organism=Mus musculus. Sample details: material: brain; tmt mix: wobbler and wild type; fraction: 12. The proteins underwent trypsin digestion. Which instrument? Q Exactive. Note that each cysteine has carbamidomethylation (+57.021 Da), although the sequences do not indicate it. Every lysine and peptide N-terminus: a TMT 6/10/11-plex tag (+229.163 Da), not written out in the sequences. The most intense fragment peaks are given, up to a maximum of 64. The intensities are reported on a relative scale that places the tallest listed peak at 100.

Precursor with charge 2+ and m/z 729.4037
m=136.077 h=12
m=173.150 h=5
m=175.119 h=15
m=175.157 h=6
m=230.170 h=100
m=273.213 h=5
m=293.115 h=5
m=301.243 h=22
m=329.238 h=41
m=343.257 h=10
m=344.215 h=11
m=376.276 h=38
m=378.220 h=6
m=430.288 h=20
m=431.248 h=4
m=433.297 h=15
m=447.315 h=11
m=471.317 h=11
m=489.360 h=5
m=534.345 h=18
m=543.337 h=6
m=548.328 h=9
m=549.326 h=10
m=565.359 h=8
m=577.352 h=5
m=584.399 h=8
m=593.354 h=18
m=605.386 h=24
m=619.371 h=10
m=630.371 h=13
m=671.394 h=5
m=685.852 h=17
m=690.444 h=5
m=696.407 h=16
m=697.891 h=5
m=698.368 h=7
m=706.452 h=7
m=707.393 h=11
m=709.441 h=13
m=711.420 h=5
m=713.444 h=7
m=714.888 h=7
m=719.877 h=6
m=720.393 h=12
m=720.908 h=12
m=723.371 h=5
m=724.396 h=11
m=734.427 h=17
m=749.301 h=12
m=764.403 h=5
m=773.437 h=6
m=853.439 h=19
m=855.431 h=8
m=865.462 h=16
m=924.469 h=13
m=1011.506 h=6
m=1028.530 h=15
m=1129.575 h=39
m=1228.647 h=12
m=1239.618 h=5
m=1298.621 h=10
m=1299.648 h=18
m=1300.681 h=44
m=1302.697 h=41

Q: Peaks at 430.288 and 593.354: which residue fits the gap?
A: The two peaks differ by 163.066; this matches tyrosine (Y), residue mass 163.063.

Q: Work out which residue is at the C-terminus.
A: K (lysine).

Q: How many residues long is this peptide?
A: It has 9 residues.

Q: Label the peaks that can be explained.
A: 230.170 (tag ion) | 329.238 (b1) | 1129.575 (y8) | 376.276 (y1) | 605.386 (y4) | 301.243 (a1) | 430.288 (b2) | 853.439 (b5) | 534.345 (y3) | 593.354 (b3) | 734.427 (y5) | 865.462 (y6) | 1028.530 (y7) | 924.469 (b6) | 720.908 (precursor-NH3++) | 136.077 (immonium Y) | 720.393 (precursor-H2O++) | 724.396 (b4) | 447.315 (y2) | 565.359 (a3) | 1011.506 (b7)

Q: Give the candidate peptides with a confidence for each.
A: VTYMEASAK
ID confidence: high

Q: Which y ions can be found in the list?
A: y1, y2, y3, y4, y5, y6, y7 and y8.